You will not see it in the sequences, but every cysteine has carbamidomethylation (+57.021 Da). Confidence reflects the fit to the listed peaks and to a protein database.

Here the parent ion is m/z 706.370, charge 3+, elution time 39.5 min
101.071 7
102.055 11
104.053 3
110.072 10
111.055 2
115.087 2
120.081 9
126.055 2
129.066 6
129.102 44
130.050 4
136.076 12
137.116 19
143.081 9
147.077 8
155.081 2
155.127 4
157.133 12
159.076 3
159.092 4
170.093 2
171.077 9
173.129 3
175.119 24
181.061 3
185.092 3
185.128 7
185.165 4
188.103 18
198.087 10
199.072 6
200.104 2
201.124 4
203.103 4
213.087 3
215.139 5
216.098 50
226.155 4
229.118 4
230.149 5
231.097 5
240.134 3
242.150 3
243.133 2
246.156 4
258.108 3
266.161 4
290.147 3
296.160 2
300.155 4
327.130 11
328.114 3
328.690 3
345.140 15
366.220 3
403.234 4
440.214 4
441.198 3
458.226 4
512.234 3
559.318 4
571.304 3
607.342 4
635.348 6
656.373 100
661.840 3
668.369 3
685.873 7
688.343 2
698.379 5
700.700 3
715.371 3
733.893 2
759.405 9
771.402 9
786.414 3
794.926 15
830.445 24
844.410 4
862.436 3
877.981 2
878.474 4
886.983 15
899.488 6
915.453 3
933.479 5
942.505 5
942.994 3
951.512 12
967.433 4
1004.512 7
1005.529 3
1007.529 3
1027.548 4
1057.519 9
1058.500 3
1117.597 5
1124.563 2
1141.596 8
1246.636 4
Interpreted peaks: 175.119 -> y1, 290.147 -> y2, 403.234 -> y3, 559.318 -> y5, 656.373 -> y6, 328.690 -> y6^2, 771.402 -> y7, 899.488 -> y8, 1027.548 -> y9, 1141.596 -> y10, 571.304 -> y10^2, 635.348 -> y11^2, 685.873 -> y12^2, 759.405 -> y13^2, 794.926 -> y14^2, 830.445 -> y15^2, 886.983 -> y16^2, 951.512 -> y17^2, 216.098 -> b2, 345.140 -> b3, 458.226 -> b4, 1124.563 -> y10-17, 786.414 -> y14-17^2, 877.981 -> y16-18^2, 878.474 -> y16-17^2, 942.505 -> y17-18^2, 942.994 -> y17-17^2, 198.087 -> b2-18, 199.072 -> b2-17, 327.130 -> b3-18, 328.114 -> b3-17, 440.214 -> b4-18, 441.198 -> b4-17, 512.234 -> b5-17, 188.103 -> a2, 700.700 -> p-17^3, 115.087 -> internal AA-28, 143.081 -> internal AA, 155.081 -> internal PG, 157.133 -> internal LA-28, 185.092 -> internal DP-28, 185.128 -> internal LA, 201.124 -> internal LD-28, 203.103 -> internal TE-28, 213.087 -> internal DP, 215.139 -> internal EL-28, 229.118 -> internal LD, 230.149 -> internal TK, 231.097 -> internal TE, 243.133 -> internal EL, 101.071 -> Imm-Q, 102.055 -> Imm-E, 120.081 -> Imm-F
Candidate: NTELAAFTKNQKDPGVLDR
ID confidence: 0.99
Calculated monoisotopic mass: 2116.0913 Da
Matched intensity: 67%
Neutral mass: 2116.088 Da

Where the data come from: The origin of the sample is Homo sapiens. Sample conditions: strain: MCF-7; material: cell lysate; method: SILAC, Q Exactive; silac pair: MCF-7 vs MCF-7 control. Precursor fragmentation: HCD.